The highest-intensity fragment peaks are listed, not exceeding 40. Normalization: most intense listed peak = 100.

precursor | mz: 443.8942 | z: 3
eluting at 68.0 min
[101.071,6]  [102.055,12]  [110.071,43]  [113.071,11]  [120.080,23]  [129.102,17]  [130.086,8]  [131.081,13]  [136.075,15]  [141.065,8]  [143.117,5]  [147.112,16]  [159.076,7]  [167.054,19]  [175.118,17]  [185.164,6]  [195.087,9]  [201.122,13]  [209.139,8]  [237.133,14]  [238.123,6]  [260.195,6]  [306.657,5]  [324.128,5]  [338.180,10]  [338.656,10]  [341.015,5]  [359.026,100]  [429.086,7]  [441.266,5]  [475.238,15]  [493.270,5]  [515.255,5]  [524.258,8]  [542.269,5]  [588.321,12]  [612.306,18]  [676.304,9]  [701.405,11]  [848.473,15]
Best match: GTEGHFLLHYR
Estimated confidence: 99%
Not ruled out: none in contention
Error: -1.4 ppm
Share of listed intensity explained: 41%
Backbone bonds with an ion: 8 of 10
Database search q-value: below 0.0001
Protein match: Saxitoxin and tetrodotoxin-binding protein 1-like (LOC115577674, A0A671UWA6)
Neutral mass: 1328.661 Da
Order taken from the database: G1-T2, E3-G4
Peaks accounted for:
[101.071,6] [?]  [102.055,12] [imm. E]  [110.071,43] [imm. H]  [113.071,11] [?]  [120.080,23] [imm. F]  [129.102,17] [?]  [130.086,8] [?]  [131.081,13] [a2]  [136.075,15] [imm. Y]  [141.065,8] [b2-H2O]  [143.117,5] [?]  [147.112,16] [?]  [159.076,7] [b2]  [167.054,19] [?]  [175.118,17] [y1]  [185.164,6] [?]  [195.087,9] [?]  [201.122,13] [?]  [209.139,8] [?]  [237.133,14] [?]  [238.123,6] [y3²⁺]  [260.195,6] [?]  [306.657,5] [?]  [324.128,5] [int. EGH]  [338.180,10] [y2]  [338.656,10] [?]  [341.015,5] [?]  [359.026,100] [?]  [429.086,7] [?]  [441.266,5] [?]  [475.238,15] [y3]  [493.270,5] [y7²⁺]  [515.255,5] [?]  [524.258,8] [?]  [542.269,5] [?]  [588.321,12] [y4]  [612.306,18] [?]  [676.304,9] [?]  [701.405,11] [y5]  [848.473,15] [y6]

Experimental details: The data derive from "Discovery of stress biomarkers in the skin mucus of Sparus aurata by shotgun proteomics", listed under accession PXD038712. The sample under study is from Sparus aurata. Sample details: material: skin mucus; treatment: hypoxia. Peptides were generated by digestion with trypsin. Instrument used: Q Exactive.